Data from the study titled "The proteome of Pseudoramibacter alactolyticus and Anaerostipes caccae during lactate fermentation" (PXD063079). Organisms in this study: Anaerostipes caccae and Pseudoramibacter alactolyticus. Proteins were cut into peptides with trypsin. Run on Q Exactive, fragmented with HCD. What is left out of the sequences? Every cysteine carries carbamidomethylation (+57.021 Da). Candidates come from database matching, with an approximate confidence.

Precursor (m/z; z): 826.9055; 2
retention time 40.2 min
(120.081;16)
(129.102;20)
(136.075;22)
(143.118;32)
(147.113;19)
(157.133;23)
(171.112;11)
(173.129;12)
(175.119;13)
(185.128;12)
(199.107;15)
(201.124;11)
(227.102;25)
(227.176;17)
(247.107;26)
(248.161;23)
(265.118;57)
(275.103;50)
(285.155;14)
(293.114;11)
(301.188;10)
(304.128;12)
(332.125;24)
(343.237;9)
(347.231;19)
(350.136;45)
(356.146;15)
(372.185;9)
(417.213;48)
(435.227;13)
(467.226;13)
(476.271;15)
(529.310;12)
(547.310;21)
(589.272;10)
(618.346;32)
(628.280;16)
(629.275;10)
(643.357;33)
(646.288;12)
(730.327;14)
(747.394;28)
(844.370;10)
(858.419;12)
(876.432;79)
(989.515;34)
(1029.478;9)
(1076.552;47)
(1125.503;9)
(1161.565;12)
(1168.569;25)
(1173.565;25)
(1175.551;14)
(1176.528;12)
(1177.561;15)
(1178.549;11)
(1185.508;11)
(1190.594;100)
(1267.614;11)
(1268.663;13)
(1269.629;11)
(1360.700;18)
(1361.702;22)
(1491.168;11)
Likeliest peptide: EYGINSIEEAAEVTK, probability 99%
Mods: none
Precursor error: +1.4 ppm
Share of listed intensity explained: 60%
Bond coverage: 13 of 14
Species: Anaerostipes caccae
Measured neutral mass: 1651.796 Da
Order not fixed by the main ion series: E1-Y2
Labelled peaks: y1-18 129.10, Imm-Y 136.08, int. GI-28 143.12, y1 147.11, int. GI 171.11, int. SI-28 173.13, int. SI 201.12, y2 248.16, a2 265.12, b2-18 275.10, int. GIN 285.16, b2 293.11, b3-18 332.13, y3 347.23, b3 350.14, y4 476.27, y5 547.31, y6 618.35, b6-18 646.29, y7 747.39, y8-18 858.42, y8 876.43, y9 989.52, y10 1076.55, y11-17 1173.57, y11 1190.59, y13 1360.70, y13 13C 1361.70